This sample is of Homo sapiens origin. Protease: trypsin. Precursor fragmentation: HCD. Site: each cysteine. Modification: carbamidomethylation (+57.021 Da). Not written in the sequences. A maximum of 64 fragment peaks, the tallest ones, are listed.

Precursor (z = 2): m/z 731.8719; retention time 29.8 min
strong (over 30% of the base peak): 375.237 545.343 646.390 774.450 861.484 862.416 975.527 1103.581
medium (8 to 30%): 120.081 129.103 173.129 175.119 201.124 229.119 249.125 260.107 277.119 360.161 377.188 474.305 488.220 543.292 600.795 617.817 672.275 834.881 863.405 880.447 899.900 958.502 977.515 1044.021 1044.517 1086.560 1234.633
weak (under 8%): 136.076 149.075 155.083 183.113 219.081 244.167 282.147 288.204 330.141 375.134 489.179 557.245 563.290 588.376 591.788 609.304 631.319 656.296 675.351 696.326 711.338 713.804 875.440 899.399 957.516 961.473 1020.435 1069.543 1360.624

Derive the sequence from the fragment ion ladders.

Taking the precursor at m/z 731.8719 with its charge of 2+, we get a neutral mass of 1461.729 Da.

Start at 19.018 (water plus a proton) and follow the y series from the C-terminus:
y1 175.119: +156.101 = R
y2 288.204: +113.085 = L/I
y3 375.237: +87.033 = S
y4 474.305: +99.068 = V
y5 545.343: +71.038 = A
y6 646.390: +101.047 = T
y7 774.450: +128.060 = Q
y8 861.484: +87.034 = S
y9 975.527: +114.043 = N
y10 1103.581: +128.054 = Q
y11 1234.633: +131.052 = M
Subtracting the last y ion from MH+: 228.10 = a gap that may be D + L/I, or E + V, or M + P, or N + N (this step gives no order)

b ions read from the N-terminal end; the starting point is a proton (1.007):
b2 229.119: +228.112 = a gap that may be D + L/I, or E + V, or M + P (this step gives no order)
b3 360.161: +131.042 = M
b4 488.220: +128.059 = Q

The steps fix <228.112>MQNSQTAVSLR, where a mass stands for residues that they leave open. Any L could be I.

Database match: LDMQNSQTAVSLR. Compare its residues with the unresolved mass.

228.112: LD, 228.111 by calculation
The whole peptide comes to 1461.725 Da, against 1461.729 measured.

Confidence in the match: 0.99
Interpreted peaks: 175.119 = y1 | 201.124 = a2 | 229.119 = b2 | 260.107 = int MQ | 288.204 = y2 | 330.141 = int QNS | 360.161 = b3 | 375.134 = int DMQ | 375.237 = y3 | 474.305 = y4 | 488.220 = b4 | 489.179 = int DMQN | 543.292 = y10-H2O(2+) | 545.343 = y5 | 609.304 = y11-NH3(2+) | 617.817 = y11(2+) | 646.390 = y6 | 672.275 = b6-NH3 | 774.450 = y7 | 861.484 = y8 | 957.516 = y9-H2O | 958.502 = y9-NH3 | 975.527 = y9 | 1086.560 = y10-NH3 | 1103.581 = y10 | 1234.633 = y11